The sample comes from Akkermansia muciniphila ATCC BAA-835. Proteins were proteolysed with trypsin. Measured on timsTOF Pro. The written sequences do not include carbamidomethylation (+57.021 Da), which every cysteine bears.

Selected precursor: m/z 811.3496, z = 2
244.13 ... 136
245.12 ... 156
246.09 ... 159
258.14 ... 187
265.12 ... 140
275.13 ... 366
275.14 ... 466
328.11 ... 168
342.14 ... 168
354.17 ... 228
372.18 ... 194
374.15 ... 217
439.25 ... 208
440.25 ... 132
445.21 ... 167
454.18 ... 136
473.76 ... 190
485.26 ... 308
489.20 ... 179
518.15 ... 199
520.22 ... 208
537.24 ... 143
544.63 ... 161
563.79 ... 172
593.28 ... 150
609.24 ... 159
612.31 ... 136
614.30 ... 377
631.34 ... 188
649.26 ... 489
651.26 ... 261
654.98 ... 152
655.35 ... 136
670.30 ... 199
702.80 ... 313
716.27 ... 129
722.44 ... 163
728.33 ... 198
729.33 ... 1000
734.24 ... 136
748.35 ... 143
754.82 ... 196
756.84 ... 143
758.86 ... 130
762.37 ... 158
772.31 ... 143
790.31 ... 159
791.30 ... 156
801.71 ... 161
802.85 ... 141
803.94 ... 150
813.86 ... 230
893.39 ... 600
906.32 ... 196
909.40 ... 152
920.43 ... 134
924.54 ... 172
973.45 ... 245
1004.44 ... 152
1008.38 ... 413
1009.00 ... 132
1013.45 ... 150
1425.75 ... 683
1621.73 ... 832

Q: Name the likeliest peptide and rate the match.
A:
* EIELEDPFENMGAQ, probability 0.99

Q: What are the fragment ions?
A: 275.14 y3 | 520.22 y5 | 649.26 y6 | 893.39 y8 | 372.18 b3 | 485.26 b4 | 614.30 b5 | 729.33 b6 | 973.45 b8 | 354.17 b3-H2O | 802.85 precursor-NH3^2

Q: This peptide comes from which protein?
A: Chaperonin GroEL (groEL, B2UKV8), residues 58 to 71.